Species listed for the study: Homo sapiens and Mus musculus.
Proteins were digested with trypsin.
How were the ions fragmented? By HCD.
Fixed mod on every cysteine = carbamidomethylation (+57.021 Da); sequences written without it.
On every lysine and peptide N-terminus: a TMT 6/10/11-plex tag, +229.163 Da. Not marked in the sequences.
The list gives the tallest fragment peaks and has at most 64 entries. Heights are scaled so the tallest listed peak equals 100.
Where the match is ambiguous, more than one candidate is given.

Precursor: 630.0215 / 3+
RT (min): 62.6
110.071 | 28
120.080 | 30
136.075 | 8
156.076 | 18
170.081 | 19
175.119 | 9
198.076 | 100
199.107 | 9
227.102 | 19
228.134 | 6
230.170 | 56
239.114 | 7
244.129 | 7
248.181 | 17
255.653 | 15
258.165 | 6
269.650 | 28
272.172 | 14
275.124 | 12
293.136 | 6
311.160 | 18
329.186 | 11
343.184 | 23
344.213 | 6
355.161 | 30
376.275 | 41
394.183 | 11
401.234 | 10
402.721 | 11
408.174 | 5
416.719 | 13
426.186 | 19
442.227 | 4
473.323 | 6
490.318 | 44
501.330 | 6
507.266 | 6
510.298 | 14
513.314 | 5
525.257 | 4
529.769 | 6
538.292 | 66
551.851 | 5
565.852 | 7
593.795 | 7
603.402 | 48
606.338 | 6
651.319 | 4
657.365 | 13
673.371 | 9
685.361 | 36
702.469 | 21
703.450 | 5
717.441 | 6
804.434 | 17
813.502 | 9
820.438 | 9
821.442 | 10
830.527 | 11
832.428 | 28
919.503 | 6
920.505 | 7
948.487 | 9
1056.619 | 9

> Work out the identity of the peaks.
| m/z | ion |
|---|---|
| 376.275 | y1+ +K |
| 490.318 | y2+ +N |
| 603.402 | y3+ +L |
| 702.469 | y4+ +V |
| 830.527 | y5+ +Q |
| 1056.619 | y7+ +PE |
| 344.213 | b1+ +N |
| 401.234 | b2+ +G |
| 538.292 | b3+ +H |
| 269.650 | b3++ |
| 685.361 | b4+ +F |
| 343.184 | b4++ |
| 832.428 | b5+ +F |
| 416.719 | b5++ |
| 529.769 | b7++ +PE |
| 593.795 | b8++ +Q |
| 813.502 | y5-NH3+ |
| 510.298 | a3+ |
| 657.365 | a4+ |
| 804.434 | a5+ |
| 199.107 | int(PE-CO) |
| 227.102 | int(PE) |
| 228.134 | int(QV) |
| 355.161 | int(PEQ) |
| 110.071 | immonium H |
| 120.080 | immonium F |
| 230.170 | cleaved tag |

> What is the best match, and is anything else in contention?
NGHFFPEQVLNK
Probability correct: 0.99
Not ruled out: -
Probably mixed in: VTNEFVHINNLK (3+), giving b4+ 673.371, y4+ 717.441, b5+ 820.438, b6+ 919.503